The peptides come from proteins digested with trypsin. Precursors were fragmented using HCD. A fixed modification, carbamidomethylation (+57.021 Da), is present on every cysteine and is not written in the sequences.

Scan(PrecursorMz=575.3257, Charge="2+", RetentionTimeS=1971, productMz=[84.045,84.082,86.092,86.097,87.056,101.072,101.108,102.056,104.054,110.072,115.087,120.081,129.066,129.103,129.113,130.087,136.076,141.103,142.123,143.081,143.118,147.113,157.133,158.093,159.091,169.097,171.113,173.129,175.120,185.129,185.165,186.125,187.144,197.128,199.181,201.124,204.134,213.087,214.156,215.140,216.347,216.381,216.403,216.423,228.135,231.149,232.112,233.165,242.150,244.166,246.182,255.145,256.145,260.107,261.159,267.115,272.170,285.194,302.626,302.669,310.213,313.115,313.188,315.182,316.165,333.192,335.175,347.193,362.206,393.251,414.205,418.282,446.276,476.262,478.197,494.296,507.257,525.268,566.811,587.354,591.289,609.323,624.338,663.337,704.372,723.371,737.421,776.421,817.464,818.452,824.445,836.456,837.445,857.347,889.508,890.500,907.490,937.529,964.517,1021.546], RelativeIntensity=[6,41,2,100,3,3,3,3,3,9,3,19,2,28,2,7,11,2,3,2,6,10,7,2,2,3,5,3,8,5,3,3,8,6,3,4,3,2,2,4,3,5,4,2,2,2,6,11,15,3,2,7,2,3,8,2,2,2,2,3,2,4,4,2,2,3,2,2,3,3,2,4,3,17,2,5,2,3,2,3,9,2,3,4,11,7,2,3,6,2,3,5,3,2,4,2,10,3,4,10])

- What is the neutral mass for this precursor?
  Neutral mass: 1148.637 Da; formula: (m/z − 1.00728) × 2.

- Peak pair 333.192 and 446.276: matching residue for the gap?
  The peaks are 113.084 apart, matching leucine or isoleucine (L/I) with residue mass 113.084.

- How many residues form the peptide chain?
  Number of residues: 10.

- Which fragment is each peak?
  175.12 is y1, 272.17 is y2, 476.26 is y4, 591.29 is y5, 704.37 is y6, 817.46 is y7, 964.52 is y8, 1021.55 is y9, 186.13 is b2, 333.19 is b3, 446.28 is b4, 158.09 is y1-17, 255.15 is y2-17, 169.10 is b2-17, 315.18 is b3-18, 316.17 is b3-17, 101.11 is a1, 418.28 is a4, 566.81 is prec-17^2+, 84.08 is imm. K-17, 86.10 is imm. L/I, 120.08 is imm. F, 129.11 is imm. R

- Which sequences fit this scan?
  1. KGFILDGFPR (99%)

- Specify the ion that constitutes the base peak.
  That's imm. L/I at m/z 86.097, in other words the immonium ion of leucine or isoleucine.

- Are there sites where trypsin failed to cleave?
  It contains 1, located after K1.

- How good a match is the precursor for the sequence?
  With a calculated m/z of 575.3244, the error comes to +2.3 ppm.

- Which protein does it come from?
  Adenylate kinase 2 mitochondrial (EmuJ_000421700, A0A068XXP8), residues 99 to 108.